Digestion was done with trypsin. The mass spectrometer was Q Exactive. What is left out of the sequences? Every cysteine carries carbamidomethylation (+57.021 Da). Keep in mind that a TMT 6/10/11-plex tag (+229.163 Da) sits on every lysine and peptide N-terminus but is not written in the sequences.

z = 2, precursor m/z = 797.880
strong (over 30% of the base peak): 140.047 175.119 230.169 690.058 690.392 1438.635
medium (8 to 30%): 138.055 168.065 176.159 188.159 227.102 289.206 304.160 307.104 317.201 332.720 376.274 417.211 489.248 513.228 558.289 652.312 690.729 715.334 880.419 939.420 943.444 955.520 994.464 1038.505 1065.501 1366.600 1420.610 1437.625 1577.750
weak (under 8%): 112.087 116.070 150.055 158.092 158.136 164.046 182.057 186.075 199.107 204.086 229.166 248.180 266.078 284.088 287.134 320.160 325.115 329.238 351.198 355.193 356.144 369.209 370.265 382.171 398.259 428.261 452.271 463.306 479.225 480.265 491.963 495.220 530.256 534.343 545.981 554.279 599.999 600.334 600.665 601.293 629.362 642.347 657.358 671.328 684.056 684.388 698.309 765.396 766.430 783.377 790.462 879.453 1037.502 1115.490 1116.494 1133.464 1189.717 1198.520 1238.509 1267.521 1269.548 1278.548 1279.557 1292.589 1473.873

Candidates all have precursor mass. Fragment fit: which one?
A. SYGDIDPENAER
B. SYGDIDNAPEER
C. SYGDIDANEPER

Answer: B

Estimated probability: 0.99
What each peak is:
112.087 → imm. R-NH3
158.092 → y1-NH3
175.119 → y1
230.169 → tag ion
287.134 → y2-NH3
289.206 → a1
304.160 → y2
317.201 → b1
356.144 → PEE internal
452.271 → a2
480.265 → b2
513.228 → y4-NH3
530.256 → y4
601.293 → y5
652.312 → b4
698.309 → y6-NH3
715.334 → y6
765.396 → b5
880.419 → b6
943.444 → y8
994.464 → b7
1037.502 → a8
1065.501 → b8
1115.490 → y10
1278.548 → y11